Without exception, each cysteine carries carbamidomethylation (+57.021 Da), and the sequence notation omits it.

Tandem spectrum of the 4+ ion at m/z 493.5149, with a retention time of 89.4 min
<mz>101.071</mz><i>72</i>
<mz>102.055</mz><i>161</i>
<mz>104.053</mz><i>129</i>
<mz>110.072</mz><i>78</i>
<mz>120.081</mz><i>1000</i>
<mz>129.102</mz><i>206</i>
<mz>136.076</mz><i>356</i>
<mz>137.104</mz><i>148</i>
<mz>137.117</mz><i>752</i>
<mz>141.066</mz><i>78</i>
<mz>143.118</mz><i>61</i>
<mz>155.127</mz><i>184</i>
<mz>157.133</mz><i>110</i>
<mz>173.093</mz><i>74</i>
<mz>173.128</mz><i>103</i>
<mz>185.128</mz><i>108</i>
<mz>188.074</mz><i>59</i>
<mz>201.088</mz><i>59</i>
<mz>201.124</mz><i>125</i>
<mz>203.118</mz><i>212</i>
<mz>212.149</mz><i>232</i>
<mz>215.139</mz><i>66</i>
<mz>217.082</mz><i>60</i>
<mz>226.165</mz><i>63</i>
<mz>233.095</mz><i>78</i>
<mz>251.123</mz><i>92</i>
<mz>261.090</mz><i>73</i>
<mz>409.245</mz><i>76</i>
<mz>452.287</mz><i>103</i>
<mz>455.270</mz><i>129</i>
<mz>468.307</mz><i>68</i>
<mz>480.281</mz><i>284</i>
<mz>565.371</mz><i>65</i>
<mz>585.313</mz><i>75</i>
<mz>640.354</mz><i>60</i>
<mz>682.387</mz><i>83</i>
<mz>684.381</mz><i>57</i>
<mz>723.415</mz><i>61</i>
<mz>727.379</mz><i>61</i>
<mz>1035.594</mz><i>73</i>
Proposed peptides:
1. FMETVAEKALQEYRKK 60%
2. something else 40%
Fragment assignments: immonium F (120.081), immonium Y (136.076), y1-H2O (129.102), immonium E (102.055), y11(3+) (455.270), immonium M (104.053), a2 (251.123), y11(2+) (682.387), y8 (1035.594), immonium Q (101.071), y5 (723.415)

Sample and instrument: Material from Homo sapiens was analysed. Conditions of this sample: material: breast tumour tissue (FFPE) spiked with super-SILAC mix. Digestion of the proteins employed trypsin. The fragmentation method was HCD.